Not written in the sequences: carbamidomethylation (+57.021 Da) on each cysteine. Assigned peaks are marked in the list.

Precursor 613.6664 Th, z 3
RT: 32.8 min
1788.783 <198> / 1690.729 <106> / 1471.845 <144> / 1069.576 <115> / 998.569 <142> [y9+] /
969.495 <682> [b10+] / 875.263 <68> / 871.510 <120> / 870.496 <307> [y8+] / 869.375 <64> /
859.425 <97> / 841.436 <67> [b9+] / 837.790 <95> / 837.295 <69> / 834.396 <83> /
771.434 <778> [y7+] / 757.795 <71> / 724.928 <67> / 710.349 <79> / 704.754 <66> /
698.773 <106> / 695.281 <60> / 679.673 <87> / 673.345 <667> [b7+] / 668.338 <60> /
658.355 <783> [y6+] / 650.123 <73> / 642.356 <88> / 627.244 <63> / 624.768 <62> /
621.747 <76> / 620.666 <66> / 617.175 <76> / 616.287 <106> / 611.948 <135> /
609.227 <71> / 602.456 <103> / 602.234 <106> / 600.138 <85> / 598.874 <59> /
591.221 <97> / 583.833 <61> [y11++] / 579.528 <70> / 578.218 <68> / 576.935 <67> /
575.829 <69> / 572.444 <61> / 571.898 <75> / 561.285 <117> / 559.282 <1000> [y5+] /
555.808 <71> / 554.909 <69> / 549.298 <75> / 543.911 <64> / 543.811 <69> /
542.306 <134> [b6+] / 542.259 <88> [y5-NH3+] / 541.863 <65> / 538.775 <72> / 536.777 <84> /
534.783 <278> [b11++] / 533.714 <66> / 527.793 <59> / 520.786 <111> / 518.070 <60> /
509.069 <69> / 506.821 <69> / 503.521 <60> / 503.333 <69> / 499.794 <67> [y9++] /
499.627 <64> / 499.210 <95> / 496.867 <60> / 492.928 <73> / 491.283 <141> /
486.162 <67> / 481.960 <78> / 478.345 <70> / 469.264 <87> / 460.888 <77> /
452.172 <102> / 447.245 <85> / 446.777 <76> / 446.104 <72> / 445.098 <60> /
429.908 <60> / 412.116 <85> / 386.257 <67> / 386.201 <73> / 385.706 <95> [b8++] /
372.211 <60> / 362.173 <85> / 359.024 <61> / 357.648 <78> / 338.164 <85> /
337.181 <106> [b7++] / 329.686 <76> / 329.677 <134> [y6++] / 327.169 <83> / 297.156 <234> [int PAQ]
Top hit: GRVTAGMPAQVIVPTGER (0.90)
Modified residues: none; Molecular formula: C78H135N25O24S; Backbone bonds with an ion: 8 of 17; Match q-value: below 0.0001; Protein match: Membrane fusion protein (MFP) family protein (rsaE, A0A0H3C6E1)

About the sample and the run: This one is from Caulobacter vibrioides NA1000. Sample conditions: strain: NA1000; material: whole cells. Proteolysis: trypsin. Recorded on timsTOF Pro.